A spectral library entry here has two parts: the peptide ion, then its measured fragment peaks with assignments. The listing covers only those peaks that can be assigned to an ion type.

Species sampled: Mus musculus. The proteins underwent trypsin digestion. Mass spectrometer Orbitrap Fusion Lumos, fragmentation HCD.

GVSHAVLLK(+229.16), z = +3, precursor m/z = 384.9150
x:143.118, RelativeIntensity:14, ion:internal AV-CO;
x:157.097, RelativeIntensity:16, ion:b(2)+;
x:171.113, RelativeIntensity:16, ion:internal AV;
x:181.108, RelativeIntensity:25, ion:internal HA-CO;
x:197.103, RelativeIntensity:111, ion:internal SH-CO;
x:207.088, RelativeIntensity:34, ion:internal SH-H2O;
x:209.103, RelativeIntensity:69, ion:internal HA;
x:225.098, RelativeIntensity:284, ion:internal SH;
x:230.170, RelativeIntensity:276, ion:cleaved tag;
x:278.125, RelativeIntensity:49, ion:internal SHA-H2O;
x:296.135, RelativeIntensity:246, ion:internal SHA;
x:308.172, RelativeIntensity:29, ion:internal HAV;
x:324.167, RelativeIntensity:19, ion:internal VSH;
x:353.193, RelativeIntensity:71, ion:a(4)+;
x:359.249, RelativeIntensity:28, ion:y(1)-NH3+;
x:363.178, RelativeIntensity:51, ion:b(4)-H2O+;
x:376.276, RelativeIntensity:999, ion:y(1)+;
x:381.188, RelativeIntensity:112, ion:b(4)+;
x:395.204, RelativeIntensity:76, ion:internal VSHA;
x:421.256, RelativeIntensity:17, ion:internal HAVL;
x:424.230, RelativeIntensity:159, ion:a(5)+;
x:434.215, RelativeIntensity:57, ion:b(5)-H2O+;
x:452.225, RelativeIntensity:349, ion:b(5)+;
x:489.360, RelativeIntensity:407, ion:y(2)+;
x:523.299, RelativeIntensity:88, ion:a(6)+;
x:533.283, RelativeIntensity:27, ion:b(6)-H2O+;
x:551.293, RelativeIntensity:126, ion:b(6)+;
x:602.443, RelativeIntensity:63, ion:y(3)+;
x:636.381, RelativeIntensity:14, ion:a(7)+;
x:664.376, RelativeIntensity:12, ion:b(7)+;
x:701.511, RelativeIntensity:19, ion:y(4)+;
x:772.548, RelativeIntensity:29, ion:y(5)+
Chance of being right: 99%

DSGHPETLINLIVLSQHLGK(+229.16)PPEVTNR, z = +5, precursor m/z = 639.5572
x:175.119, RelativeIntensity:69, ion:y(1)+;
x:185.165, RelativeIntensity:230, ion:internal IV-CO;
x:199.181, RelativeIntensity:99, ion:internal LI-CO;
x:200.140, RelativeIntensity:284, ion:internal IN-CO;
x:213.160, RelativeIntensity:176, ion:internal IV;
x:227.103, RelativeIntensity:47, ion:internal PE;
x:227.176, RelativeIntensity:71, ion:internal LI;
x:228.134, RelativeIntensity:247, ion:internal IN;
x:230.170, RelativeIntensity:185, ion:cleaved tag;
x:251.150, RelativeIntensity:66, ion:internal HL;
x:310.140, RelativeIntensity:40, ion:internal PET-H2O;
x:326.244, RelativeIntensity:47, ion:internal LIV;
x:328.151, RelativeIntensity:63, ion:internal PET;
x:341.219, RelativeIntensity:174, ion:internal LIN;
x:353.157, RelativeIntensity:69, ion:internal SQH;
x:369.152, RelativeIntensity:164, ion:a(4)+;
x:397.147, RelativeIntensity:361, ion:b(4)+;
x:406.717, RelativeIntensity:55, ion:y(7)++;
x:415.287, RelativeIntensity:117, ion:internal GK(+229.16);
x:423.224, RelativeIntensity:44, ion:internal PPEV;
x:440.287, RelativeIntensity:38, ion:internal NLIV;
x:441.235, RelativeIntensity:63, ion:internal PETL;
x:466.241, RelativeIntensity:79, ion:internal LSQH;
x:489.279, RelativeIntensity:130, ion:y(4)+;
x:492.955, RelativeIntensity:83, ion:y(11)+++;
x:528.372, RelativeIntensity:98, ion:internal LGK(+229.16);
x:585.346, RelativeIntensity:46, ion:y(8)++;
x:602.346, RelativeIntensity:67, ion:y(14)+++;
x:602.681, RelativeIntensity:98, ion:y(14)+++ isotope;
x:613.857, RelativeIntensity:500, ion:y(9)++;
x:623.242, RelativeIntensity:128, ion:b(6)+;
x:635.369, RelativeIntensity:91, ion:y(15)+++;
x:635.704, RelativeIntensity:190, ion:y(15)+++ isotope;
x:665.430, RelativeIntensity:78, ion:internal HLGK(+229.16);
x:668.362, RelativeIntensity:52, ion:internal PETLIN;
x:670.399, RelativeIntensity:420, ion:y(10)++;
x:670.901, RelativeIntensity:477, ion:y(10)++ isotope;
x:673.064, RelativeIntensity:57, ion:y(16)+++;
x:696.295, RelativeIntensity:44, ion:a(7)+;
x:706.280, RelativeIntensity:267, ion:b(7)-H2O+;
x:715.374, RelativeIntensity:139, ion:y(6)+;
x:724.290, RelativeIntensity:279, ion:b(7)+;
x:738.929, RelativeIntensity:306, ion:y(11)++;
x:739.430, RelativeIntensity:444, ion:y(11)++ isotope;
x:794.449, RelativeIntensity:44, ion:y(12)-NH3++;
x:794.948, RelativeIntensity:65, ion:y(12)-NH3++ isotope;
x:795.401, RelativeIntensity:103, ion:y(7)-NH3+;
x:802.958, RelativeIntensity:60, ion:y(12)++;
x:803.460, RelativeIntensity:116, ion:y(12)++ isotope;
x:809.380, RelativeIntensity:131, ion:a(8)+;
x:812.427, RelativeIntensity:999, ion:y(7)+;
x:819.364, RelativeIntensity:313, ion:b(8)-H2O+;
x:837.374, RelativeIntensity:640, ion:b(8)+;
x:837.967, RelativeIntensity:44, ion:y(13)-NH3++;
x:846.473, RelativeIntensity:264, ion:y(13)++;
x:846.975, RelativeIntensity:464, ion:y(13)++ isotope;
x:903.016, RelativeIntensity:240, ion:y(14)++;
x:903.517, RelativeIntensity:356, ion:y(14)++ isotope;
x:922.463, RelativeIntensity:39, ion:a(9)+;
x:950.459, RelativeIntensity:222, ion:b(9)+;
x:952.550, RelativeIntensity:122, ion:y(15)++;
x:1009.091, RelativeIntensity:45, ion:y(16)++;
x:1009.592, RelativeIntensity:91, ion:y(16)++ isotope;
x:1064.501, RelativeIntensity:317, ion:b(10)+;
x:1177.587, RelativeIntensity:66, ion:b(11)+;
x:1226.706, RelativeIntensity:147, ion:y(9)+;
x:1227.709, RelativeIntensity:168, ion:y(9)+ isotope;
x:1339.788, RelativeIntensity:69, ion:y(10)+;
x:1340.794, RelativeIntensity:71, ion:y(10)+ isotope
Chance of being right: 99%

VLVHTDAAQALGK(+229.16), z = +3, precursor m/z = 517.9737
x:185.165, RelativeIntensity:46, ion:a(2)+;
x:200.103, RelativeIntensity:24, ion:internal AQ;
x:209.140, RelativeIntensity:10, ion:internal VH-CO;
x:213.160, RelativeIntensity:36, ion:b(2)+;
x:230.170, RelativeIntensity:98, ion:cleaved tag;
x:237.135, RelativeIntensity:41, ion:internal VH;
x:239.114, RelativeIntensity:30, ion:internal HT;
x:350.219, RelativeIntensity:10, ion:internal LVH;
x:354.141, RelativeIntensity:37, ion:internal HTD;
x:368.703, RelativeIntensity:10, ion:b(7)++;
x:376.276, RelativeIntensity:132, ion:y(1)+;
x:421.293, RelativeIntensity:22, ion:a(4)+;
x:425.178, RelativeIntensity:36, ion:internal HTDA;
x:433.298, RelativeIntensity:999, ion:y(2)+;
x:449.287, RelativeIntensity:50, ion:b(4)+;
x:453.210, RelativeIntensity:26, ion:internal VHTD;
x:546.382, RelativeIntensity:263, ion:y(3)+;
x:550.335, RelativeIntensity:35, ion:b(5)+;
x:617.419, RelativeIntensity:167, ion:y(4)+;
x:647.351, RelativeIntensity:20, ion:b(6)-H2O+;
x:665.362, RelativeIntensity:89, ion:b(6)+;
x:708.406, RelativeIntensity:28, ion:a(7)+;
x:718.389, RelativeIntensity:40, ion:b(7)-H2O+;
x:728.450, RelativeIntensity:17, ion:y(5)-NH3+;
x:736.399, RelativeIntensity:212, ion:b(7)+;
x:779.441, RelativeIntensity:22, ion:a(8)+;
x:789.426, RelativeIntensity:34, ion:b(8)-H2O+;
x:807.436, RelativeIntensity:160, ion:b(8)+;
x:935.494, RelativeIntensity:60, ion:b(9)+;
x:1006.531, RelativeIntensity:24, ion:b(10)+
Chance of being right: 99%